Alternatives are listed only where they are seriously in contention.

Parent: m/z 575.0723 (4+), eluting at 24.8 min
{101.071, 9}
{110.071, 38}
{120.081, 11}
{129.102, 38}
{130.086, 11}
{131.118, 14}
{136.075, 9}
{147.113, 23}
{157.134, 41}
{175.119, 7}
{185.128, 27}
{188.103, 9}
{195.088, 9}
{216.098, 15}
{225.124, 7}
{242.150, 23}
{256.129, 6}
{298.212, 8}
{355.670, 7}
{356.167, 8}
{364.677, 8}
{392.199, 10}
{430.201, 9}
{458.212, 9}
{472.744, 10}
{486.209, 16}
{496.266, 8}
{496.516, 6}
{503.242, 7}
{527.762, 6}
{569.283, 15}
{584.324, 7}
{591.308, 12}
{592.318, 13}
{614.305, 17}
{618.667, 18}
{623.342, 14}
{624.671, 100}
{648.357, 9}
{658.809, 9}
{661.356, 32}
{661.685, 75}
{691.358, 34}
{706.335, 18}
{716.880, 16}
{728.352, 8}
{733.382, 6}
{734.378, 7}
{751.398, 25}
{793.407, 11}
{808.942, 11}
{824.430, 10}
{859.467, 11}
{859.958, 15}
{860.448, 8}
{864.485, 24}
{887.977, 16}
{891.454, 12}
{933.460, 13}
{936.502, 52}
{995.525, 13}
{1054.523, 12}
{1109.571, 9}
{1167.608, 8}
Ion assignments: 175.119 y1 +R; 591.308 y5; 706.335 y6 +D; 891.454 y8 +GK; 1054.523 y9 +Y; 527.762 y9++; 1167.608 y10 +L; 648.357 y11++ +K; 716.880 y12++ +H; 808.942 y14++ +LA; 859.467 y15++ +T; 887.977 y16++ +G; 592.318 y16+++; 936.502 y17++ +P; 624.671 y17+++; 185.128 b2 +AL; 298.212 b3 +I; 157.134 a2; 256.129 int. PGT; 101.071 immonium Q; 110.071 immonium H; 136.075 immonium Y
Call: ALIQPGTLAHKLYGKDSVTER
Confidence in the match: confident, 99%
Runners-up: -
Chemical formula: C102H169N29O31
Monoisotopic mass: 2296.2539 Da
Intensity explained: 41%
Bond coverage: 14 of 20
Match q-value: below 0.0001
Neutral mass: 2296.260 Da
Likely also present: HGAGYKNMLQSEFIK (3+), giving 147.113 y1; 195.088 b2; 486.209 b5; 614.305 b6; 623.342 y5; 728.352 b7; 751.398 y6; 864.485 y7; 995.525 y8; 1109.571 y9

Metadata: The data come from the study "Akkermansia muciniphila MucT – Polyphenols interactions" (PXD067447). The sample comes from Akkermansia muciniphila ATCC BAA-835. Conditions of this sample: strain: MucT (ATCC BAA-835); material: cells; medium: basal medium; treatment: vehicle control; time: 21 h. Digested with trypsin. Acquisition: HCD on Orbitrap Exploris 480.